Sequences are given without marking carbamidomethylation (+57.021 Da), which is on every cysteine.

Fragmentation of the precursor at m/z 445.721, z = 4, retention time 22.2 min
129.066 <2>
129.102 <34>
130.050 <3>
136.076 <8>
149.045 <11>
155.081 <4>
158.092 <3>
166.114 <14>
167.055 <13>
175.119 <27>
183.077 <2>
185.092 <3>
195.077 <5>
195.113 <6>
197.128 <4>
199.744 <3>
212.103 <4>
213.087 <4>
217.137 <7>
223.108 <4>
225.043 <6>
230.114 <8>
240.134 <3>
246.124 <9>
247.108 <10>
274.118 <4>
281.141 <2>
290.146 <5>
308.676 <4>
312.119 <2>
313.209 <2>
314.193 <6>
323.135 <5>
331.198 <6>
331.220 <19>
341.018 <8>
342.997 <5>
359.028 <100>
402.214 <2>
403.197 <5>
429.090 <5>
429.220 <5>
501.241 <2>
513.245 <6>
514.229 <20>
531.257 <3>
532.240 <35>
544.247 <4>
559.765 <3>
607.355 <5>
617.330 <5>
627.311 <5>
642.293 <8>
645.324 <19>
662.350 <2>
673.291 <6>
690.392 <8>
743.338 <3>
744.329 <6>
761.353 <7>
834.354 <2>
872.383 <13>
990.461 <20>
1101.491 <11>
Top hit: QYKELQTQAEDDRR
Reliability: very likely, 90%
Intensity explained: 40%; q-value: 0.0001; Measured neutral mass: 1778.855 Da; Order not fixed by the main ion series: Q1-L5, T7-Q8, A9-E10
Labelled peaks:
ion	m/z
y1	175.119
y2	331.220
y2(2+)	166.114
y4(2+)	281.141
y6	761.353
y8	990.461
y9(2+)	559.765
b5	662.350
y1-NH3	158.092
y2-H2O	313.209
y2-NH3	314.193
y3-NH3	429.220
y4-NH3	544.247
y5-NH3	673.291
y6-H2O	743.338
y6-NH3	744.329
y7-NH3	872.383
y9-NH3	1101.491
b2-H2O	274.118
b3-H2O	402.214
b3-NH3	403.197
b4-H2O	531.257
b4-NH3	532.240
b5-NH3	645.324
imm. Y	136.076

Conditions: The sample comes from Schistosoma mansoni. The sample: material: esophageal fragment; time: adult, 45 days after mouse infection. The proteins were cleaved with trypsin.